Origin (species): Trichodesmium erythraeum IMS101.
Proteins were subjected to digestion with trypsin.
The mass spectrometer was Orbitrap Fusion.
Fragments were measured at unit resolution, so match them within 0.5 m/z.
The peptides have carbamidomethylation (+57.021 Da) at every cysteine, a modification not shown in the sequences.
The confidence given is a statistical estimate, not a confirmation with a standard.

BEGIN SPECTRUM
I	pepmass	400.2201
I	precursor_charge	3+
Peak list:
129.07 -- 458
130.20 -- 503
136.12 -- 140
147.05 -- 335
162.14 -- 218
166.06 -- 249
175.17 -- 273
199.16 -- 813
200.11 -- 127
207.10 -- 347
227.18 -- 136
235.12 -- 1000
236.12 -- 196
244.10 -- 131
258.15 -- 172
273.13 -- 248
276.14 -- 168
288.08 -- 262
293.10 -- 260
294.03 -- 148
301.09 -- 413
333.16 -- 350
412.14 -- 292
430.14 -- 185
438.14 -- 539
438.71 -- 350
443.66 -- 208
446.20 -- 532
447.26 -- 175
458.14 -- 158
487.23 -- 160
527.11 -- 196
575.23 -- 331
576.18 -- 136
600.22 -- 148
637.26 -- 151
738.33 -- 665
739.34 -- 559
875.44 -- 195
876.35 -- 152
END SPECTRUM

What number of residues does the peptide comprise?
Peptide length = 10 residues.

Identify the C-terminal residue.
It is lysine (K).

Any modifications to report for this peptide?
None to report.

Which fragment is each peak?
y1+ +K: 147.05
y2+ +E: 276.14
y3+ +G: 333.16
y4+ +I: 446.20
y5+ +E: 575.23
y5++: 288.08
y6+ +Y: 738.33
y7+ +H: 875.44
y7++: 438.14
y8++ +P: 487.23
b2+ +II: 227.18
b9++: 527.11
y1-H2O+: 129.07
y2-H2O+: 258.15
a2+: 199.16
immonium Y: 136.12
y4+ iso1: 447.26
y5+ iso1: 576.18

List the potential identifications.
IIPHYEIGEK, 0.99

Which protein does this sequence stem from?
Serine--tRNA ligase (serS, Q10YR2), residues 141 to 150.